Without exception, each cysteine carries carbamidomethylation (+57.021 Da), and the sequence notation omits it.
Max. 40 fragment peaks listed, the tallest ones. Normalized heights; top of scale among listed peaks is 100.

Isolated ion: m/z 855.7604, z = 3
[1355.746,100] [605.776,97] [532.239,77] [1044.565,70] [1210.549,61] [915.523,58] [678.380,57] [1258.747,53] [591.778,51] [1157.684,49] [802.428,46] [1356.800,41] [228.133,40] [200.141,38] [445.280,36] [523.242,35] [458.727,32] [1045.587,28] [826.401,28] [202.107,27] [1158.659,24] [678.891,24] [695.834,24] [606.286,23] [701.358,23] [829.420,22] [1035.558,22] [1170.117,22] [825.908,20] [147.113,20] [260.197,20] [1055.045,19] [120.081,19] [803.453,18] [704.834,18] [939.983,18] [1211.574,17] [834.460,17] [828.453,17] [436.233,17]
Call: NLAHQHQSM[+15.9949]FPTLEIDIEGQLK
Conf.: 0.99
Chemical formula: C112H177N31O36S
Error: -3.9 ppm
Intensity explained: 65%
Backbone bonds with an ion: 14 of 21
Source protein: Adenylosuccinate synthetase isozyme 1 (ADSS1, Q8N142)
Protein's organism: Homo sapiens
Observed mass: 2564.259 Da
Peak annotations: 120.081 [imm(F)]; 147.113 [y1]; 200.141 [a2]; 228.133 [b2]; 260.197 [y2]; 436.233 [b4]; 445.280 [y4]; 458.727 [b8²⁺]; 523.242 [b9-H2O²⁺]; 532.239 [b9²⁺]; 605.776 [b10²⁺]; 678.380 [y12²⁺]; 695.834 [b12-H2O²⁺]; 701.358 [b6]; 704.834 [b12²⁺]; 802.428 [y7]; 825.908 [b14²⁺]; 829.420 [b7]; 915.523 [y8]; 1044.565 [y9]; 1210.549 [b10]; 1355.746 [y12]

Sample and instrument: Derived from Homo sapiens. Proteins were proteolysed with trypsin. Fragmentation used: HCD.